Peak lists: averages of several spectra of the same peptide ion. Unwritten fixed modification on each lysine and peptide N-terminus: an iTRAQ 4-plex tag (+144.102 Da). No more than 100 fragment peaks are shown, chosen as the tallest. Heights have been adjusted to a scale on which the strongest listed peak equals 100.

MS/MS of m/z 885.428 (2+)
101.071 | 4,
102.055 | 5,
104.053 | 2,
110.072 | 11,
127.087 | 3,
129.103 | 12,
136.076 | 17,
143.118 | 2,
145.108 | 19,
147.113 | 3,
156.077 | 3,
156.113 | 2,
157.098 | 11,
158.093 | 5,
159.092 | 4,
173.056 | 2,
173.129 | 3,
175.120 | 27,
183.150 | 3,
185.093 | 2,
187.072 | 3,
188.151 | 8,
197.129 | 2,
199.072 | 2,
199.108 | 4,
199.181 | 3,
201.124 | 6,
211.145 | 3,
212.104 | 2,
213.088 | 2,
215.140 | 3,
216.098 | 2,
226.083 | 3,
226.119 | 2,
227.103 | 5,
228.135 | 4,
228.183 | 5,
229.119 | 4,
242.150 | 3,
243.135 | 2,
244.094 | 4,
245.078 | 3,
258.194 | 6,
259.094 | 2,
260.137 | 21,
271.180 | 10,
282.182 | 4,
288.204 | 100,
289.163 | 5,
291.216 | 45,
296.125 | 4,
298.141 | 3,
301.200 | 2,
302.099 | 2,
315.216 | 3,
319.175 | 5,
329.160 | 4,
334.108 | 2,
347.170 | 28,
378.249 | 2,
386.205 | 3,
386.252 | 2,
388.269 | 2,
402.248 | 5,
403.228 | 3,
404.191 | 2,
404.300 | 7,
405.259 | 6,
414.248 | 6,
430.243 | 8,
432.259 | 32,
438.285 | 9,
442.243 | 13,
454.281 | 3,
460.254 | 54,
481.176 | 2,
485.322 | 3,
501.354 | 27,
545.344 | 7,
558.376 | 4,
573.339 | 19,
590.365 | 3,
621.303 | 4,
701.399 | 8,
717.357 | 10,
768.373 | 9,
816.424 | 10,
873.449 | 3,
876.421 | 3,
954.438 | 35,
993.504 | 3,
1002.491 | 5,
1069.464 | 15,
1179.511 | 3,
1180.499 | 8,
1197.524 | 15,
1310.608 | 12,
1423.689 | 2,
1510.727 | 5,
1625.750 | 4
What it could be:
1. DSLLQDGEFSMDLR | 99%
Modified residues: only the fixed ones; Molecular formula: C72[13C]3H120N19[15N]O27S; Theoretical neutral mass: 1768.8423 Da; Intensity explained: 63%; Order taken from the database: S10-M11
Annotation: 175.120 -> y1+, 288.204 -> y2+, 403.228 -> y3+, 621.303 -> y5+, 768.373 -> y6+, 954.438 -> y8+, 1069.464 -> y9+, 1197.524 -> y10+, 1310.608 -> y11+, 1423.689 -> y12+, 1510.727 -> y13+, 260.137 -> b1+, 347.170 -> b2+, 460.254 -> b3+, 573.339 -> b4+, 701.399 -> b5+, 816.424 -> b6+, 873.449 -> b7+, 1002.491 -> b8+, 158.093 -> y1-NH3+, 271.180 -> y2-NH3+, 386.205 -> y3-NH3+, 1179.511 -> y10-H2O+, 1180.499 -> y10-NH3+, 329.160 -> b2-H2O+, 442.243 -> b3-H2O+, 319.175 -> a2+, 432.259 -> a3+, 545.344 -> a4+, 876.421 -> parent-H2O++, 173.056 -> internal DG, 173.129 -> internal SL-CO, 187.072 -> internal GE, 201.124 -> internal SL, 216.098 -> internal QD-CO, 229.119 -> internal DL, 242.150 -> internal LQ, 244.094 -> internal QD, 302.099 -> internal DGE, 334.108 -> internal SMD, 481.176 -> internal FSMD, 101.071 -> immonium Q, 102.055 -> immonium E, 104.053 -> immonium M, 145.108 -> tag ion

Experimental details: Organism of origin: Plasmodium falciparum. MS2 fragmentation method: HCD.